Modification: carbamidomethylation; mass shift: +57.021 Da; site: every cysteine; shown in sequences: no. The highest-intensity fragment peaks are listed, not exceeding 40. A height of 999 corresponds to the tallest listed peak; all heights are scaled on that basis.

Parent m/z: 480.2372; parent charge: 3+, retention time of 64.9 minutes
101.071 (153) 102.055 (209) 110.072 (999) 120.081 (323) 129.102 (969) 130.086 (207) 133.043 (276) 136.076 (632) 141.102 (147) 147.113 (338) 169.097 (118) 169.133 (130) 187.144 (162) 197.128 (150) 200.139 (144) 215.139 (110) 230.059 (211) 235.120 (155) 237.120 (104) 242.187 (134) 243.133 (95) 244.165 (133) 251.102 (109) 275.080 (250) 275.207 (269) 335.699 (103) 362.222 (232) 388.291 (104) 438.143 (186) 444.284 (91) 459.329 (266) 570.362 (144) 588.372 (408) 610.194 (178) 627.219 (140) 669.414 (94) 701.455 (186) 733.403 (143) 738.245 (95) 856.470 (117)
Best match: CNYGDQLEALKK - 99%
Modifications: only the fixed ones
Theoretical neutral mass: 1437.6922 Da
Error: -1.7 ppm
Intensity explained: 54%
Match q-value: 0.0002
Protein match: AAEL006336-PA (AaeL_AAEL006336, Q176I0)
Residues: 348-359
Fragment matches: 147.11: y1, 275.21: y2, 388.29: y3, 459.33: y4, 588.37: y5, 701.46: y6, 275.08: b2, 438.14: b3, 610.19: b5, 738.25: b6, 129.10: y1-H2O, 130.09: y1-NH3, 570.36: y5-H2O, 133.04: a1, 101.07: Q immonium, 102.06: E immonium, 136.08: Y immonium

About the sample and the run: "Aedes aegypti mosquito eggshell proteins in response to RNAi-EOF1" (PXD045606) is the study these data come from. The sample material stems from Aedes aegypti aegypti. Protein cleavage by trypsin. Acquisition instrument: Q Exactive Plus.